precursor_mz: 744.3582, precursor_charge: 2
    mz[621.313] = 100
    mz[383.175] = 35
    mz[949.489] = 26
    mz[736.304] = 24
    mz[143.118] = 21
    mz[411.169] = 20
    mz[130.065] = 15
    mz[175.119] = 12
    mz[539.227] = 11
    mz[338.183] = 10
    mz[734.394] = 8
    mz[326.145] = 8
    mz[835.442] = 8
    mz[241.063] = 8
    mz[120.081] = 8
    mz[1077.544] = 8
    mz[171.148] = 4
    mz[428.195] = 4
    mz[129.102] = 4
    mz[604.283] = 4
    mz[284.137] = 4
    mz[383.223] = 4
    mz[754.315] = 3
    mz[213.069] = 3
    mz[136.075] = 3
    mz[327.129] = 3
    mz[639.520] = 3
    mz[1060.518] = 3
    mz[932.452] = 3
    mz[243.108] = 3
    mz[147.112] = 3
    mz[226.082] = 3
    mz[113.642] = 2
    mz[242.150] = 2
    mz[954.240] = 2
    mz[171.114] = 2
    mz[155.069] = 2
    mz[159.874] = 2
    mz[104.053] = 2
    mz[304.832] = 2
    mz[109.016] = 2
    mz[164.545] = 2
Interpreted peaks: imm(Y) 136.075 | int GL-CO 143.118 | int GL 171.114 | y1 175.119 | a2 213.069 | b2 241.063 | int LQ 242.150 | int QN 243.108 | int PW 284.137 | y2 338.183 | a4 383.175 | b4 411.169 | b5 539.227 | y4-NH3 604.283 | y4 621.313 | y5 734.394 | b7-H2O 736.304 | b7 754.315 | y6 835.442 | y7-NH3 932.452 | y7 949.489 | y8-NH3 1060.518 | y8 1077.544
Best hit: C(pyrocam)PGLQNTIPWYR
Confidence in the match: 0.75
Could also be: something unlisted [0.25]
Precursor neutral mass: 1486.702 Da

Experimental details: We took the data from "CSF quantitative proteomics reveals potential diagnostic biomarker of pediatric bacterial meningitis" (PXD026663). The sample was prepared from Homo sapiens. Experimental condition: material: cerebrospinal fluid. The protease used was trypsin. Instrument = Q Exactive. Fragment peaks have been charge-reduced to 1+ wherever their charge could be determined.